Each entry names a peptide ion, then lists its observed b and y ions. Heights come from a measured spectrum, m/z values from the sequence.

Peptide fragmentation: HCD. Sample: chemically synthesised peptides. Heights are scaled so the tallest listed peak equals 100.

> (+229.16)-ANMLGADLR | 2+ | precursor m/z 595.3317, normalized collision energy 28
175.12:6 [y1]
288.20:100 [y2]
301.21:3 [b1]
415.25:2 [b2]
531.29:1 [y5]
546.29:4 [b3]
659.37:5 [b4]
716.40:2 [b5]
787.43:2 [b6]
889.46:2 [y8]
902.46:60 [b7]
1015.54:2 [b8]

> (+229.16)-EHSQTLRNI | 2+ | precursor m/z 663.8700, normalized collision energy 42
246.14:7 [y2]
356.18:36 [b4^2+]
359.21:100 [b1]
402.25:13 [y3]
406.71:34 [b5^2+]
496.27:52 [b2]
515.33:10 [y4]
541.30:24 [b7^2+]
583.30:43 [b3]
598.32:15 [b8^2+]
616.38:9 [y5]
711.36:33 [b4]
744.44:11 [y6]
812.41:23 [b5]
831.47:28 [y7]
925.49:16 [b6]
968.53:49 [y8]

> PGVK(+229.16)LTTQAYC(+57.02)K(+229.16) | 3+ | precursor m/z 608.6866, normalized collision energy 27
155.08:9 [b2]
254.15:9 [b3]
306.21:36 [b4^2+]
350.19:18 [y3^2+]
362.75:36 [b5^2+]
376.28:36 [y1]
413.27:36 [b6^2+]
463.80:18 [b7^2+]
527.83:36 [b8^2+]
536.31:100 [y2]
563.35:91 [b9^2+]
611.41:18 [b4]
644.88:27 [b10^2+]
699.37:100 [y3]
724.49:9 [b5]
770.41:73 [y4]
785.96:9 [y9^2+]
825.54:9 [b6]
835.49:9 [y10^2+]
898.47:27 [y5]
999.51:27 [y6]
1100.56:9 [y7]

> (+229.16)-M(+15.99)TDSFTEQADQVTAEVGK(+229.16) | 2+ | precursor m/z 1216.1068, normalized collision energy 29
376.28:64 [y1]
377.21:21 [b1]
433.30:99 [y2]
478.25:7 [b2]
532.37:70 [y3]
593.28:67 [b3]
661.41:51 [y4]
680.31:11 [b4]
732.45:52 [y5]
827.38:23 [b5]
833.49:100 [y6]
928.43:18 [b6]
932.56:27 [y7]
1057.47:30 [b7]
1060.62:99 [y8]
1246.68:41 [y10]
1256.57:18 [b9]
1371.59:59 [b10]
1374.74:48 [y11]
1499.65:22 [b11]
1503.79:22 [y12]
1598.72:23 [b12]
1604.83:21 [y13]
1699.77:8 [b13]
1751.90:10 [y14]
1838.93:52 [y15]
1899.85:14 [b15]
1998.92:12 [b16]

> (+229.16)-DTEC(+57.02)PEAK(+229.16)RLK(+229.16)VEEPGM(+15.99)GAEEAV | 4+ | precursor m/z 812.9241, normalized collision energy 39
118.09:94 [y1]
189.12:70 [y2]
318.17:4 [y3]
345.20:61 [b1]
446.24:14 [b2]
515.94:6 [b9^3+]
575.29:45 [b3]
672.72:7 [b11^3+]
695.36:8 [b8^2+]
705.74:11 [b12^3+]
735.32:23 [b4]
739.75:23 [y16^3+]
748.76:45 [b13^3+]
763.43:10 [y17^3+]
773.41:7 [b9^2+]
791.77:100 [b14^3+]
824.12:16 [b15^3+]
838.79:7 [y19^3+]
843.13:75 [b16^3+]
892.14:14 [b17^3+]
911.15:14 [b18^3+]
930.49:6 [y15^2+]
934.83:8 [b19^3+]
935.15:9 [y21^3+]
961.41:14 [b6]
1109.12:12 [y16^2+]
1122.63:7 [b13^2+]
1187.16:16 [b14^2+]

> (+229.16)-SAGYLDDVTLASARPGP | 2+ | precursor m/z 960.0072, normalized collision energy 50
116.07:47 [y1]
173.09:98 [y2]
270.14:82 [y3]
317.20:100 [b1]
388.24:58 [b2]
426.25:7 [y4]
445.26:91 [b3]
497.28:6 [y5]
584.32:3 [y6]
608.32:72 [b4]
655.35:5 [y7]
721.41:14 [b5]
768.44:5 [y8]
836.44:26 [b6]
951.46:64 [b7]
968.55:5 [y10]
1050.53:5 [b8]
1083.58:3 [y11]
1151.58:2 [b9]